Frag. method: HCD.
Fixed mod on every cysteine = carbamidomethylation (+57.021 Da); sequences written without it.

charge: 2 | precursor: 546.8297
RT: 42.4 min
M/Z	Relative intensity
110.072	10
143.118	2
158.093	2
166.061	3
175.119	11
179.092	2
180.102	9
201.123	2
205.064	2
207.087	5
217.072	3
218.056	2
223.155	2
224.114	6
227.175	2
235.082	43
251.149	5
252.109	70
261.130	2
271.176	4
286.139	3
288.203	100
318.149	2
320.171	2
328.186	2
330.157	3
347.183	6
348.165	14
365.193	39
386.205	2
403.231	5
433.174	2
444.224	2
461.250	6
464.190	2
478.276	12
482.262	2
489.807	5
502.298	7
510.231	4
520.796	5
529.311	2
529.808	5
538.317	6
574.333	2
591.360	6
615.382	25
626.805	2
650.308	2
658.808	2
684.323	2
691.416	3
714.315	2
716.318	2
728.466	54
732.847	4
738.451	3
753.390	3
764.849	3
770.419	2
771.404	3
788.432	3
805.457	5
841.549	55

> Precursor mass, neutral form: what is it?
1091.645 Da; that is (m/z − 1.00728) times 2.

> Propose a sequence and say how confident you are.
NHLILVDLR
Probability correct: 0.99

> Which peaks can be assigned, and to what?
y2	288.203
b2	252.109
y7	841.549
y6	728.466
b2-17	235.082
b3	365.193
y5	615.382
b3-17	348.165
b4	478.276
y1	175.119
imm(H)	110.072
y4	502.298
b4-17	461.250
b3-18	347.183
p-17(2+)	538.317
a2	224.114
b5	591.360
y8(2+)	489.807
internal-HL	251.149
b7	805.457
y3	403.231
y2-17	271.176
b7-17	788.432
internal-HL-28	223.155
b5-17	574.333
y1-17	158.093
internal-LI	227.175
y3-17	386.205
internal-LVD	328.186

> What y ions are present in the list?
y1, y2, y3, y4, y5, y6, y7 and y8.

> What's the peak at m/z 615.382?
m/z 615.382 is labelled y5, which refers to the last 5 residues (LVDLR), charge 1+.

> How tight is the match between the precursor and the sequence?
The expected m/z is 546.8298, making the error -0.3 ppm.

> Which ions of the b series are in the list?
b2, b3, b4, b5 and b7.